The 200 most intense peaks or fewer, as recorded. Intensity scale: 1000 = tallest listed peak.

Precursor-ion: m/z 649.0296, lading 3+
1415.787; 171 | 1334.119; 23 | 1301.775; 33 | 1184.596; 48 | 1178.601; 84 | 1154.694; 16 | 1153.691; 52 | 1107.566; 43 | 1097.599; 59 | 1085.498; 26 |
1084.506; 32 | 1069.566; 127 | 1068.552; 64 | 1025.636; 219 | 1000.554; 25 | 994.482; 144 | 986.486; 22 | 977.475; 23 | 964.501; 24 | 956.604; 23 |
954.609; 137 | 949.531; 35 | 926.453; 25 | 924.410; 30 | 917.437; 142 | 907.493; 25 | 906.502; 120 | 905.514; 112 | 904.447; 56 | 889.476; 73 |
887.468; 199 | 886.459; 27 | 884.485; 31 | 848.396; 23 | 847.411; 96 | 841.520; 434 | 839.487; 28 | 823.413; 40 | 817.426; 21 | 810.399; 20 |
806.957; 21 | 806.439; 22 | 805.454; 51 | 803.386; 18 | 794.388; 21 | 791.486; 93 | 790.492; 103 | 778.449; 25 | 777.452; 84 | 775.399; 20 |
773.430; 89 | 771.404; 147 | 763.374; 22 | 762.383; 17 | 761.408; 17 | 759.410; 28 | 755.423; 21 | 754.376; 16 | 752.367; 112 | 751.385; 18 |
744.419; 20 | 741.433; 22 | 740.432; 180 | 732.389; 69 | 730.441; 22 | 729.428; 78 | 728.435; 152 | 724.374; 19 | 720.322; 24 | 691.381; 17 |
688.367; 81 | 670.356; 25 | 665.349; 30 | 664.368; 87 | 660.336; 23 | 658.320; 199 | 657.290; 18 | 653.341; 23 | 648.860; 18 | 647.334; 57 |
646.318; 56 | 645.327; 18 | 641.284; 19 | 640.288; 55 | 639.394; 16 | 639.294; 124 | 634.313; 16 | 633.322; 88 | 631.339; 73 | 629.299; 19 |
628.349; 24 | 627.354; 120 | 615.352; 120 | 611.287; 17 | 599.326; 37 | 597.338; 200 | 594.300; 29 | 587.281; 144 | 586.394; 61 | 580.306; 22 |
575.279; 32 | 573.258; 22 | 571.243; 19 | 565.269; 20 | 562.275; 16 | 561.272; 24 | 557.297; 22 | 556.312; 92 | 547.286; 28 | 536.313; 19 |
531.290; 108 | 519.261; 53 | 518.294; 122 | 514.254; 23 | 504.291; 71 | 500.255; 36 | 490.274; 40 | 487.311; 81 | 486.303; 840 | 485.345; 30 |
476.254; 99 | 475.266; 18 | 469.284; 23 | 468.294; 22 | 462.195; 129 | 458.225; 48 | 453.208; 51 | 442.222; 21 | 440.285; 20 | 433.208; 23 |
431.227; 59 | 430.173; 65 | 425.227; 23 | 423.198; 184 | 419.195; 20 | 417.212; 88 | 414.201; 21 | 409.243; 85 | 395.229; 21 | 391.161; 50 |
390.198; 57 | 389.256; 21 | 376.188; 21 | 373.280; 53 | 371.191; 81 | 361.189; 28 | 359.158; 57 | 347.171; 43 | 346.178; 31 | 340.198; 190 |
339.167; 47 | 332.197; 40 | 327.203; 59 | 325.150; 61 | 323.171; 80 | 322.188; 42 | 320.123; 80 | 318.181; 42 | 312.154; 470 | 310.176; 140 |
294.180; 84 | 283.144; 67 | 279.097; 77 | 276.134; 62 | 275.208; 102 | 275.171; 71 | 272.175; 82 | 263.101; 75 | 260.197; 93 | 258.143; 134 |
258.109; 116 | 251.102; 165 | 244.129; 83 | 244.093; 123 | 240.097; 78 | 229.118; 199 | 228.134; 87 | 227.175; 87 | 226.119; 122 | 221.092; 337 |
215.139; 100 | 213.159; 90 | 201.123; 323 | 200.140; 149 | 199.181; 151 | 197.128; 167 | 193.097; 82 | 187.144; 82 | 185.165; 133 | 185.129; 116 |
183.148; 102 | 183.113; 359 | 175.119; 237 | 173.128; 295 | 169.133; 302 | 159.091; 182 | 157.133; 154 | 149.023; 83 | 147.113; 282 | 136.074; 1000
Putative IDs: {"YGLPVDFQAILLEPNKK": "99%"}
Mods: none | Error: -2.6 ppm | Explained intensity: 31% | Bond coverage: 13 of 16 | Protein: V-type proton ATPase subunit C (A0A3Q0KVA0) | Taxon: Schistosoma mansoni
Explained peaks: immonium Y = 136.07 | y1 = 147.11 | a2 = 193.10 | b2 = 221.09 | y2 = 275.21 | internal-PVD = 312.15 | internal-PNK = 340.20 | internal-FQA = 347.17 | y3 = 389.26 | internal-DFQ = 391.16 | b4 = 431.23 | internal-DFQA = 462.20 | y4-18 = 468.29 | y4 = 486.30 | internal-PVDFQ = 587.28 | y5-18 = 597.34 | y5 = 615.35 | b6 = 645.33 | internal-PVDFQA = 658.32 | y6 = 728.44 | y7 = 841.52 | y9 = 1025.64 | y10 = 1153.69 | y10 isotope = 1154.69 | y12 = 1415.79

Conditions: Organism(s): Schistosoma mansoni. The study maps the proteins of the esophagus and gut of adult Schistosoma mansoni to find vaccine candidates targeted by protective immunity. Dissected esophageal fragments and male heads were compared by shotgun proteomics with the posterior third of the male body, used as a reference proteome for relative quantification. Proteolytic enzyme: trypsin.